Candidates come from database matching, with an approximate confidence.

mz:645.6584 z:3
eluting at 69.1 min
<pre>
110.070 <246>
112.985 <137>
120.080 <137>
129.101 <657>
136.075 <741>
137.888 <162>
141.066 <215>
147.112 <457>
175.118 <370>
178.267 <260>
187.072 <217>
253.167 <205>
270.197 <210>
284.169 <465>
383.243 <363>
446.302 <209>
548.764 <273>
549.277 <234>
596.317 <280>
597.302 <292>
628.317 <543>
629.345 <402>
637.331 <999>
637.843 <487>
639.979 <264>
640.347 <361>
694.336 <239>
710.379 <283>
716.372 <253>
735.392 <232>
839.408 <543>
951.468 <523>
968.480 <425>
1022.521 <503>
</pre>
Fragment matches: 147.112 is y1, 597.302 is y4, 710.379 is y5, 968.480 is y7, 270.197 is b2, 596.317 is b5, 839.408 is b7, 548.764 is b9²⁺, 253.167 is b2-NH3, 175.118 is b3-H2O²⁺, 639.979 is prec-NH3³⁺, 136.075 is imm. Y
Plausible peptides: {"LRPNDNEKEELYTWK": "99%"}
PTMs: none
Elemental formula: C86H131N23O28
Precursor error: -0.0 ppm
Explained intensity: 36%
Backbone bonds with an ion: 8 of 14
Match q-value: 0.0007
Measured neutral mass: 1933.953 Da
Residues whose order the peaks leave open: L1-R2, P3-D5, N6-E7, Y12-W14

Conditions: Yeast (Saccharomyces cerevisiae) strains expressing HA-tagged Tom40 or a Tom40-18 variant were compared with a pdr5-deletion strain carrying the empty p426-ADH vector, four replicates each. The design likely probes proteins associated with the mitochondrial outer membrane translocase Tom40. Experimental condition: organism: Saccharomyces cerevisiae. Protease for the digest: trypsin. Note that fragmentation was by HCD.